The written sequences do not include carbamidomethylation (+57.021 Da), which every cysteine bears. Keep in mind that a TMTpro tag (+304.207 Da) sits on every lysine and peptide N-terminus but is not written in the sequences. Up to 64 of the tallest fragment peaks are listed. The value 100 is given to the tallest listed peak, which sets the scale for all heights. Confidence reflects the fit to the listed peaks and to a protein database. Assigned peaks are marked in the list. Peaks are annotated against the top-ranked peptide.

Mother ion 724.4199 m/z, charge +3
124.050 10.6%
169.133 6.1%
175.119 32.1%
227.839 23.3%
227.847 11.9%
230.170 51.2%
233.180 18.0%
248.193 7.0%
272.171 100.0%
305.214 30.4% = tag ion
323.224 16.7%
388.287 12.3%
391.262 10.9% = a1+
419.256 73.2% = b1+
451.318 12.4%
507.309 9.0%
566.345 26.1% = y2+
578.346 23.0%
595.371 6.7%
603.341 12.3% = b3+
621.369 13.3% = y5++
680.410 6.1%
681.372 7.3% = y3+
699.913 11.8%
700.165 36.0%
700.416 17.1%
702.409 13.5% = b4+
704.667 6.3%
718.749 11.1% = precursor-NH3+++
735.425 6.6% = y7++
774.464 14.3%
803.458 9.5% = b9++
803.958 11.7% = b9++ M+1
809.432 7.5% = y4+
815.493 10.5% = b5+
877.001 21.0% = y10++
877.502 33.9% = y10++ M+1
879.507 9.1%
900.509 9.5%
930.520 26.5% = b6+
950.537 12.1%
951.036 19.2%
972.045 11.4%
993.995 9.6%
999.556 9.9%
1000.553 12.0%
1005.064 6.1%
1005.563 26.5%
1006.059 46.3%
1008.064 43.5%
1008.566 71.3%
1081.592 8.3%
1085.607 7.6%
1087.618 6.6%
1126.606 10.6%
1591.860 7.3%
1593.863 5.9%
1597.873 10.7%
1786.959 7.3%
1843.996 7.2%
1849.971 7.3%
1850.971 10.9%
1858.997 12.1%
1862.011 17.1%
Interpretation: NPSVIDKQDKD
Confidence: 0.99
Modified residues: only the fixed ones
Molecular formula: C76[13C]21H162N18[15N]6O30
Mass error: -1.7 ppm
Matched intensity: 28%
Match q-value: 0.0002
Observed mass: 2170.238 Da

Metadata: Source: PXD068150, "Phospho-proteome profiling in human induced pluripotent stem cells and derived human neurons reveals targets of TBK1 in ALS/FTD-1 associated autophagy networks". Source organism: Homo sapiens. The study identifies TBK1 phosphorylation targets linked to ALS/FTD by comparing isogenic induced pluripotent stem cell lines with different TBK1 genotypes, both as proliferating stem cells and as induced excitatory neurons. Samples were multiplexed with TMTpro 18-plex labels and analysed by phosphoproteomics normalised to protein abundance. Conditions of this sample: method: TMTpro 18-plex, Orbitrap HCD MS2. Proteins were subjected to digestion with trypsin. Fragmentation used: HCD.